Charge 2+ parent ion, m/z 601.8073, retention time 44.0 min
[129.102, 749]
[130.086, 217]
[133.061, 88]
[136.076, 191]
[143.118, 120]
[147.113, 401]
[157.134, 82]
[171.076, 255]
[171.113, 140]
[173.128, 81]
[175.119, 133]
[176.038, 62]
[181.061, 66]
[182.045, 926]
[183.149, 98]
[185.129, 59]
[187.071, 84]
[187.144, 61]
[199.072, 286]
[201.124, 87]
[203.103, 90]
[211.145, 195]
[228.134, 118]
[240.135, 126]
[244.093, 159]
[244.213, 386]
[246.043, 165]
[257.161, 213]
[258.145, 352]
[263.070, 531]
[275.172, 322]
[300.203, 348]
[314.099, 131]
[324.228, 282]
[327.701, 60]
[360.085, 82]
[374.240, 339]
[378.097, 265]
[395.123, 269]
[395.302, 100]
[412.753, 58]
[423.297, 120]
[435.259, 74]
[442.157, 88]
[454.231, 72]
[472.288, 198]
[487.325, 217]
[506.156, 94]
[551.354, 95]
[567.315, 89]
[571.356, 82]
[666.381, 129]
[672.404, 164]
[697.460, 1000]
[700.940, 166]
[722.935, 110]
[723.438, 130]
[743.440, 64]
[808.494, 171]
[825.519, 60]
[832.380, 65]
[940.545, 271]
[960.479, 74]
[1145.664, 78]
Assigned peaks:
- y1, 147.113
- y2, 275.172
- y3, 374.240
- y4, 487.325
- y6, 697.460
- y7, 825.519
- y8, 940.545
- b2, 263.070
- b3, 378.097
- b4, 506.156
- y1-18, 129.102
- y1-17, 130.086
- y2-18, 257.161
- y2-17, 258.145
- y7-17, 808.494
- b2-64, 199.072
- b3-64, 314.099
- b3-18, 360.085
- b4-64, 442.157
- PLL internal, 324.228
- PLLV internal, 423.297
- DQPL internal, 454.231
- PLLVQ internal, 551.354
Ranking: {"DM(+15.99)DQPLLVQK": "99%"}
Elemental formula: C51H87N13O18S; Mass error: -1.0 ppm; From protein: PIWI, putative (EHI_125650, C4LVV2)

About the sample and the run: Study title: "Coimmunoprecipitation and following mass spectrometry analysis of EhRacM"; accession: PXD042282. Sample species: Entamoeba histolytica HM-1:IMSS. The sample: strain: HM-1:IMSS; material: trophozoites; genotype: empty vector (pEhEx-HA mock); treatment: DSP crosslinking; medium: BIS medium; extract: anti-HA co-immunoprecipitation eluate. Digestion was done with trypsin. These spectra were measured on Orbitrap Fusion Lumos.